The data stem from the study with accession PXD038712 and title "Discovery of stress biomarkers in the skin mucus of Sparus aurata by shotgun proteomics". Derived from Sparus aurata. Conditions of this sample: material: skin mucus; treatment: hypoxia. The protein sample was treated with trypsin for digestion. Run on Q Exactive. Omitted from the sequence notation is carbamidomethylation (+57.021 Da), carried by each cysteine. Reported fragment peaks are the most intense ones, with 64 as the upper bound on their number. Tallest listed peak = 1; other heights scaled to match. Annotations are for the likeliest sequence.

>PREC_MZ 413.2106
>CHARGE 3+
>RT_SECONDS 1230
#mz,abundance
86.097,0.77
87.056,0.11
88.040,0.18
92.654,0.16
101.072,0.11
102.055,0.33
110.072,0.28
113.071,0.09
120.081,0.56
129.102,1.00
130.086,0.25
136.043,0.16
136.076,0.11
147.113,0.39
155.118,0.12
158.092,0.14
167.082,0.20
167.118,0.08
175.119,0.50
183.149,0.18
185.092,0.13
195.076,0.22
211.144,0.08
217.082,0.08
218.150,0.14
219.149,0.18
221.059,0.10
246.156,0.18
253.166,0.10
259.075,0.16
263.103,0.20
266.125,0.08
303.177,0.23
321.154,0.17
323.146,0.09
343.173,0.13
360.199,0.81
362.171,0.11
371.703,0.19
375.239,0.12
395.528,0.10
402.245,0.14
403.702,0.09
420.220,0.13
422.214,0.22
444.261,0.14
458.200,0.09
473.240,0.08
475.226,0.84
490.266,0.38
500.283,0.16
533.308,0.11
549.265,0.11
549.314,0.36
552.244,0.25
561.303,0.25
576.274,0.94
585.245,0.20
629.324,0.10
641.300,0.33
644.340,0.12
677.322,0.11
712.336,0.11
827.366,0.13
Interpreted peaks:
imm(N): 87.056
imm(D): 88.040
imm(F): 120.081
y1-NH3: 158.092
y1: 175.119
b2-NH3: 211.144
y2: 246.156
y3-NH3: 343.173
y3: 360.199
int. VFD: 362.171
b3: 375.239
y4-NH3: 458.200
b4-NH3: 473.240
y4: 475.226
b4: 490.266
a5: 533.308
b5: 561.303
y5: 576.274
b6-H2O: 644.340
y6: 677.322
Peptide call: KVFDATTDNAR
Chance of being right: 99%
Not ruled out: none
Modifications: none
Chemical formula: C52H84N16O19
Theoretical neutral mass: 1236.6099 Da
Precursor error: +0.1 ppm
Matched intensity: 40%
Order taken from the database: K1-F3